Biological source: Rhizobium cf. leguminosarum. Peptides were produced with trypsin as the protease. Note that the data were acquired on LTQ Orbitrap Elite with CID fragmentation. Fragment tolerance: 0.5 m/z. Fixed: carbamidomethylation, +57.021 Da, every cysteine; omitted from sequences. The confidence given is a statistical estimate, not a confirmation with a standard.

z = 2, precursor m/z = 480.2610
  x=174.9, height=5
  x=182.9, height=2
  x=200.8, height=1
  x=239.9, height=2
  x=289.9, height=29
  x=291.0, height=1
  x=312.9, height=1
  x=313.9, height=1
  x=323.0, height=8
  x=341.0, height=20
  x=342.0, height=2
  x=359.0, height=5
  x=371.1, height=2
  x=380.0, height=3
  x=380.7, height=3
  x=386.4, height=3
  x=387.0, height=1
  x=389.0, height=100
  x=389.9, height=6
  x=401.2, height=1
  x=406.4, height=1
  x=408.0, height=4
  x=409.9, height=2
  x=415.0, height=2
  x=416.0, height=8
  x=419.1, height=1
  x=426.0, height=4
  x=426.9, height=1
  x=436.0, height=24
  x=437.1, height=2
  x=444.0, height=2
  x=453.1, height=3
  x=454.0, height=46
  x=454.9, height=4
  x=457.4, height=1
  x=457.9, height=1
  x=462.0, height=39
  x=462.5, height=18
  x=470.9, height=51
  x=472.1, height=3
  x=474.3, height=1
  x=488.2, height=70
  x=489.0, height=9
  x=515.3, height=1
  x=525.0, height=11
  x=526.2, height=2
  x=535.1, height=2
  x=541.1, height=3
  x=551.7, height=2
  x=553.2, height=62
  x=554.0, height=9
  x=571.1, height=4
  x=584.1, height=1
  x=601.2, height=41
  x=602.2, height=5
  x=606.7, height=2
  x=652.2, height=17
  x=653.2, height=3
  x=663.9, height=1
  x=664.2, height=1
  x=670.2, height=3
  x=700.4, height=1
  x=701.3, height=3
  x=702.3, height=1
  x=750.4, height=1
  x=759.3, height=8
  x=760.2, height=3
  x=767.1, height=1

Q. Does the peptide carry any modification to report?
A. The answer is no.

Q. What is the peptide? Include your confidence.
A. EAGTLVVDR
Conf.: 99%

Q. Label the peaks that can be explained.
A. [(174.9, "y1+"), (182.9, "b2-H2O+"), (289.9, "y2+"), (341.0, "b4-H2O+"), (359.0, "b4+"), (389.0, "y3+"), (389.9, "y3+ 13C"), (454.0, "b5-H2O+"), (454.9, "b5-H2O+ 13C"), (470.9, "prec-H2O++"), (472.1, "b5+"), (488.2, "y4+"), (489.0, "y4+ 13C"), (553.2, "b6-H2O+"), (554.0, "b6-H2O+ 13C"), (571.1, "b6+"), (601.2, "y5+"), (602.2, "y5+ 13C"), (652.2, "b7-H2O+"), (653.2, "b7-H2O+ 13C"), (670.2, "b7+"), (759.3, "y7+"), (760.2, "y7+ 13C")]

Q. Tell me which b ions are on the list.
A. b4, b5, b6 and b7.